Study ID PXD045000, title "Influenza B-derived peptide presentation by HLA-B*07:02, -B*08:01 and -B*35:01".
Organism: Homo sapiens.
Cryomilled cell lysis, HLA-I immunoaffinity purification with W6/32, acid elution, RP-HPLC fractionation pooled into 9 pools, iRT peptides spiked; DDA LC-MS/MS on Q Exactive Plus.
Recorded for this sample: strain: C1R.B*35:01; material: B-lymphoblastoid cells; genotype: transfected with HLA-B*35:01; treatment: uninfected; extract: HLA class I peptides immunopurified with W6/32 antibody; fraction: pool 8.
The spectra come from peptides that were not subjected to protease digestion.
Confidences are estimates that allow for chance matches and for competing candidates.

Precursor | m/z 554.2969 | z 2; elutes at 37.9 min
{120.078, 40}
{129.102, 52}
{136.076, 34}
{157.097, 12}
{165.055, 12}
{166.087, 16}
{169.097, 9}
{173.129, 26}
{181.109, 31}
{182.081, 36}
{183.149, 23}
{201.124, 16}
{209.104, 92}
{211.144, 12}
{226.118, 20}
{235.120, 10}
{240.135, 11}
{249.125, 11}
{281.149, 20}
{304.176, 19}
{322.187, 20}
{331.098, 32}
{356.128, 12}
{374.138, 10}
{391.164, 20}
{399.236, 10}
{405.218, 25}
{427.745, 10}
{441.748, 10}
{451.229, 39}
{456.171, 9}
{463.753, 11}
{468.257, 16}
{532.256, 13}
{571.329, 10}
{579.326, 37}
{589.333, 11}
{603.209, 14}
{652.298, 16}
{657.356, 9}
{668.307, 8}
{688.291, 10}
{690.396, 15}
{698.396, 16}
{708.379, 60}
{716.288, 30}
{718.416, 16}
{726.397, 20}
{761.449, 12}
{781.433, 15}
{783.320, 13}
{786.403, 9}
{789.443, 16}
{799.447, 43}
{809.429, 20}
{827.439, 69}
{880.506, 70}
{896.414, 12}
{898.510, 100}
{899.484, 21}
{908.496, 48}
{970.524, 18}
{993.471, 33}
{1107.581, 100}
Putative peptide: HALEKFTVY (confidence 0.99)
Modifications: none; Molecular formula: C53H78N12O14; Share of listed intensity explained: 56%; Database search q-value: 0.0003; Protein match: ATPase family AAA domain-containing protein 2 (ATAD2, Q6PL18); Order taken from the database: none
Peak assignments: imm(F) (120.078), imm(Y) (136.076), int TV-CO (173.129), a2 (181.109), y1 (182.081), int TV (201.124), b2 (209.104), b4²⁺ (226.118), int FT (249.125), y2 (281.149), b3-H2O (304.176), b3 (322.187), b7-H2O²⁺ (405.218), b4 (451.229), b8²⁺ (463.753), b5 (579.326), y5 (657.356), a6 (698.396), b6-H2O (708.379), b6 (726.397), y6 (786.403), a7 (799.447), b7-H2O (809.429), b7 (827.439), y7 (899.484), b8-H2O (908.496), y8 (970.524), p (1107.581)